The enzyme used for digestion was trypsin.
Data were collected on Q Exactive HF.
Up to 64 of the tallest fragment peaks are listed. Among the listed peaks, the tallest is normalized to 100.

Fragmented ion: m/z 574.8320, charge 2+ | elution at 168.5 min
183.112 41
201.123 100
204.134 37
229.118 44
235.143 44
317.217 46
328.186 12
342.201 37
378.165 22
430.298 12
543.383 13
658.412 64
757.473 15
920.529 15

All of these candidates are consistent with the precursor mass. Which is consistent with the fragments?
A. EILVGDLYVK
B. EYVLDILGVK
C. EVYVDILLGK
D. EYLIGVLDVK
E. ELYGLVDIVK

Which one? C, EVYVDILLGK. b and y ions matched in the spectrum: 0 for A, 1 for B, 8 for C, 0 for D and 0 for E.

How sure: confident, 99%
Ions assigned: 201.123 = a2, 204.134 = y2, 229.118 = b2, 317.217 = y3, 328.186 = internal VDI, 342.201 = internal DIL, 378.165 = internal YVD, 430.298 = y4, 543.383 = y5, 658.412 = y6, 757.473 = y7, 920.529 = y8